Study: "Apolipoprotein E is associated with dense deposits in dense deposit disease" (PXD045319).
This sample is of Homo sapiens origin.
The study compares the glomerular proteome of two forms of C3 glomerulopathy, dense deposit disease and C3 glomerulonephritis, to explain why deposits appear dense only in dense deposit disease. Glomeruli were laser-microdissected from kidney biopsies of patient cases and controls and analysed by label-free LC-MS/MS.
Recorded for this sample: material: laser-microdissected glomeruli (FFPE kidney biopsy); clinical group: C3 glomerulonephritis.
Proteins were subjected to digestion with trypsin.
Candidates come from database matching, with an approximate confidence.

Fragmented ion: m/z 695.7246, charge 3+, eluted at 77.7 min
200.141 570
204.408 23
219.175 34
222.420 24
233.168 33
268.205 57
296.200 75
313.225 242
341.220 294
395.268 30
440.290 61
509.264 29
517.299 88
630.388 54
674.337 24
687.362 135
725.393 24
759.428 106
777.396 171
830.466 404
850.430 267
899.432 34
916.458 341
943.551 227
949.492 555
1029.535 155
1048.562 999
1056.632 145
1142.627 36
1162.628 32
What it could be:
1. FLEQQNK[Formyl]ILLAELEQLK | tentative
Observed mass: 2084.152 Da
Ion assignments: 830.47 y7, 916.46 b7, 943.55 y8, 1029.54 b8, 1056.63 y9, 759.43 y6, 517.30 y4, 630.39 y5, 1142.63 b9, 899.43 b7-NH3, 233.17 a2